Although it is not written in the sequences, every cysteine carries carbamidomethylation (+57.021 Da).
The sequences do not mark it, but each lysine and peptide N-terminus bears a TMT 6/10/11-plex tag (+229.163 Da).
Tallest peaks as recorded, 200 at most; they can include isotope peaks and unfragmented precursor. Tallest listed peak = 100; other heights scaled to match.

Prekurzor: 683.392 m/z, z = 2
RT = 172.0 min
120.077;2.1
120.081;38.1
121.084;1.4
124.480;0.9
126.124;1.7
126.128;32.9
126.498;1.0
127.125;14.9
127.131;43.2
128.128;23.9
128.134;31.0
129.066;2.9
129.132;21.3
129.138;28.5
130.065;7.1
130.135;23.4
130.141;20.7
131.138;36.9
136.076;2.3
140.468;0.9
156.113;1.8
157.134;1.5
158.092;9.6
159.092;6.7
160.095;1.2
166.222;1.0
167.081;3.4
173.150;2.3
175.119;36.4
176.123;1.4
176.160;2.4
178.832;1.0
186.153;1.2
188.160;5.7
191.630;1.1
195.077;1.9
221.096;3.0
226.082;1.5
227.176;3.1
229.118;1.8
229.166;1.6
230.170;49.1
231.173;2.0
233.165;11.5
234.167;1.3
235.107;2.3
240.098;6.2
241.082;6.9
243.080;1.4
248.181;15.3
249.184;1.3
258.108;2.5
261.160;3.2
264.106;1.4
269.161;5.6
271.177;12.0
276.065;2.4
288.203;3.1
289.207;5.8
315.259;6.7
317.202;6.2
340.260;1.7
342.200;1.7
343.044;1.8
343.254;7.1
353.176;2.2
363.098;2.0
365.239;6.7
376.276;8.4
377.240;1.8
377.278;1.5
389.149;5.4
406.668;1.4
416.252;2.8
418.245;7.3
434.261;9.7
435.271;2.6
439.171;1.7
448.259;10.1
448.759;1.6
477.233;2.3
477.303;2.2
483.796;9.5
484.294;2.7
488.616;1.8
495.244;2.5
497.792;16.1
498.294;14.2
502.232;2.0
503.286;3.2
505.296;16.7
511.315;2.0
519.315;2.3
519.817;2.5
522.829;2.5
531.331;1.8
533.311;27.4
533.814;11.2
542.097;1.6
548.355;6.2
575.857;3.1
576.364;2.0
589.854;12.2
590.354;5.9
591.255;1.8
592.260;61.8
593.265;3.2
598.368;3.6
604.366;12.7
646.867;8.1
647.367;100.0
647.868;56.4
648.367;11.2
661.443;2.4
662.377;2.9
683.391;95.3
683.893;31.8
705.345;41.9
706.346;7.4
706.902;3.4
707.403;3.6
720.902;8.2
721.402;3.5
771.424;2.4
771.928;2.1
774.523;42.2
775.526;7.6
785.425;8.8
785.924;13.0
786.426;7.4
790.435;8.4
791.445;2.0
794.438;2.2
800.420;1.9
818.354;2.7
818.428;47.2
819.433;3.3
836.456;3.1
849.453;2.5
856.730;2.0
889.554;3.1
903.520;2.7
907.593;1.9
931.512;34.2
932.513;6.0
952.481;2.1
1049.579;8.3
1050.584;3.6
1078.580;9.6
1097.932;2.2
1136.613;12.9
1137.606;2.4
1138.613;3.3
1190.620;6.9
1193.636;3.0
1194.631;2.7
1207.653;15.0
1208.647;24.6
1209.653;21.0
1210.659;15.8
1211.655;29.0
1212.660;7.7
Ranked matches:
  SCDLLLFLR - secure, 99%
Modified residues: only the fixed ones
Chemical formula: C59[13C]4H105N14[15N]O16S
Calculated mass: 1364.7689 Da
Bonds covered: 8 of 8
Organism: Homo sapiens
Measured neutral mass: 1364.769 Da
Fragment annotation: 120.08 imm F, 121.08 imm F M+1, 126.12 tag reporter, 126.13 tag reporter, 127.13 tag reporter, 127.13 tag reporter, 128.13 tag reporter, 128.13 tag reporter, 129.13 tag reporter, 129.14 tag reporter, 130.14 tag reporter, 130.14 tag reporter, 131.14 tag reporter, 158.09 y1-NH3+, 175.12 y1+, 176.12 y1+ M+1, 230.17 intact tag, 231.17 intact tag M+1, 271.18 y2-NH3+, 288.20 y2+, 289.21 a1+, 317.20 b1+, 340.26 internal-LLL, 342.20 internal-DLL, 389.15 internal-CDL, 418.25 y3-NH3+, 435.27 y3+, 477.23 b2+, 502.23 internal-CDLL, 531.33 y4-NH3+, 548.36 y4+, 592.26 b3+, 593.27 b3+ M+1, 661.44 y5+, 683.39 p++, 683.89 p++ M+1, 705.35 b4+, 706.35 b4+ M+1, 774.52 y6+, 775.53 y6+ M+1, 790.44 a5+, 791.45 a5+ M+1, 800.42 b5-H2O+, 818.43 b5+, 819.43 b5+ M+1, 889.55 y7+, 903.52 a6+, 931.51 b6+, 932.51 b6+ M+1, 1049.58 y8+, 1050.58 a7+, 1078.58 b7+

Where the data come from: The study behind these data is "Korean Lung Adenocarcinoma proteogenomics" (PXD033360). The sample originates from Homo sapiens. The protein sample was treated with trypsin for digestion. Instrument: Q Exactive, HCD.